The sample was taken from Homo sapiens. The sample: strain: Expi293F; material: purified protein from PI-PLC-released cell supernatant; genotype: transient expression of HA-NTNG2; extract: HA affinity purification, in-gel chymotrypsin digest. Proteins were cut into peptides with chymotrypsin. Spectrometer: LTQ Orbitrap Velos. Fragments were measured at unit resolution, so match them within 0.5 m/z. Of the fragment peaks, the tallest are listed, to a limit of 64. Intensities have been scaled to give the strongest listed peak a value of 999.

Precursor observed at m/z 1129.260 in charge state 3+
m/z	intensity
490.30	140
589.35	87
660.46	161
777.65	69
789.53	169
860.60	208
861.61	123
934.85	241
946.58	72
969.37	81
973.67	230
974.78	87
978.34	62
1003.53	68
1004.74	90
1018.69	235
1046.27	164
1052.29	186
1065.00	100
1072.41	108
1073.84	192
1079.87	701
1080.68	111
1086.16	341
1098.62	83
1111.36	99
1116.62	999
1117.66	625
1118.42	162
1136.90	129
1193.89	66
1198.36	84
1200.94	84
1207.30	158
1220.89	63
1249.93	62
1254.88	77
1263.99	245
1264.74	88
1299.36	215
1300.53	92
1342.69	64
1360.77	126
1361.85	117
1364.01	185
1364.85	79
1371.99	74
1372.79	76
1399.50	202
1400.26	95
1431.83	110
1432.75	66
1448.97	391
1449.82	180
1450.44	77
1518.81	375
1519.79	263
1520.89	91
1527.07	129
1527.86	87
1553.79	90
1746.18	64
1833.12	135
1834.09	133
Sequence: LKEGTDSSQGIPQLVSNISAC[+57.0215]QVIAEAVRTTL - 99%
Calculated mass: 3384.7559 Da | Intensity explained: 67% | Bond coverage: 17 of 31 | From protein: T-complex protein 1 subunit eta (CCT7, Q99832) | Precursor neutral mass: 3384.758 Da
Ions assigned: 490.30 is y4 | 589.35 is y5 | 660.46 is y6 | 789.53 is y7 | 860.60 is y8 | 973.67 is y9 | 1360.77 is y12 | 1431.83 is y13 | 1518.81 is y14 | 1746.18 is y16 | 1833.12 is y17 | 1220.89 is y23^2 | 1371.99 is y26^2 | 946.58 is b9 | 1003.53 is b10 | 1116.62 is b11 | 1553.79 is b15 | 777.65 is b15^2 | 934.85 is b18^2 | 978.34 is b19^2 | 1207.30 is b23^2 | 1263.99 is b24^2 | 1299.36 is b25^2 | 1364.01 is b26^2 | 1399.50 is b27^2 | 1448.97 is b28^2 | 1527.07 is b29^2 | 1052.29 is b30^3 | 1342.69 is y12-H2O | 1098.62 is b11-H2O | 1004.74 is b20-H2O^2 | 1198.36 is b23-H2O^2 | 1254.88 is b24-H2O^2 | 861.61 is y8+i | 974.78 is y9+i | 1117.66 is b11+i | 1361.85 is y12+i | 1432.75 is y13+i | 1519.79 is y14+i | 1834.09 is y17+i